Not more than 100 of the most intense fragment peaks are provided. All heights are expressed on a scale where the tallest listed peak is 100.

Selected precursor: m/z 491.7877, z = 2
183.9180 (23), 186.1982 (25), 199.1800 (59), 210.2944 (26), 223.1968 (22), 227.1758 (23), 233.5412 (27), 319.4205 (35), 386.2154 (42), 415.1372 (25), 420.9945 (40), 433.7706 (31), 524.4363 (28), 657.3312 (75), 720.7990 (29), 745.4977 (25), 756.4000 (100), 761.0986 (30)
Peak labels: 386.22 [y3] | 657.33 [y6] | 756.40 [y7] | 227.18 [b2] | 199.18 [a2]
Potential peptides:
  IIVGVDNPR 90%
Modified residues: none
Calculated monoisotopic mass: 981.5607 Da
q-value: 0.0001
Source protein: UDP-glucose 6-dehydrogenase (CT1177, Q8KD77)
Species: Chlorobaculum tepidum
Precursor neutral mass: 981.561 Da
Order taken from the database: G4-D6, N7-R9

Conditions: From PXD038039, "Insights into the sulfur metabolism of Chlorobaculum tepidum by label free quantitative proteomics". This one is from Chlorobaculum tepidum TLS. Recorded for this sample: material: whole cell lysate; time: 20 hours post incubation. Digestion of the proteins employed trypsin. Tandem mass spectra were obtained by HCD.